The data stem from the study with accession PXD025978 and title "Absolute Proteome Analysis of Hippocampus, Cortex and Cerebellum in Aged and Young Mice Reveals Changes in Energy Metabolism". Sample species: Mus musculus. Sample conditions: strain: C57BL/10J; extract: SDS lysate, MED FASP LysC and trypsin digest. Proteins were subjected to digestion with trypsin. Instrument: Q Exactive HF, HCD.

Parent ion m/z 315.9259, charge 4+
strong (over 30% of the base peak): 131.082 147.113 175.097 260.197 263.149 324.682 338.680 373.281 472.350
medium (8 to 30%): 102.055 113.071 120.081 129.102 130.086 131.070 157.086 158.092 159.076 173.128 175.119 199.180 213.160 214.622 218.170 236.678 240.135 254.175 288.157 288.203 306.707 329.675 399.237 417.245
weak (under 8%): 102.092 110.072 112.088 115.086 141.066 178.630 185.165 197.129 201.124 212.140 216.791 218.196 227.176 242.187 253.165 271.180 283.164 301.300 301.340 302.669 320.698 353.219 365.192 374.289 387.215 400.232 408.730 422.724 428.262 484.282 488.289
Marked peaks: 175.119 (y1) | 288.203 (y2) | 417.245 (y3) | 214.622 (b3 2+) | 288.157 (b4 2+) | 338.680 (b5 2+) | 422.724 (b7 2+) | 158.092 (y1-NH3) | 271.180 (y2-NH3) | 399.237 (y3-H2O) | 329.675 (b5-H2O 2+) | 102.055 (Imm-E) | 112.088 (Imm-R-NH3) | 120.081 (Imm-F)
What it could be: {"RRDFTPAELR": "99%"}
Chemical formula: C54H89N19O16; Theoretical neutral mass: 1259.6735 Da; Error: +0.8 ppm; Bonds covered: 6 of 9; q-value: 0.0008; Protein match: Membrane-associated progesterone receptor component 1 (Pgrmc1, O55022); Protein positions: 70-79; Precursor neutral mass: 1259.674 Da; Stretches of unproven order: R1-D3, P6-A7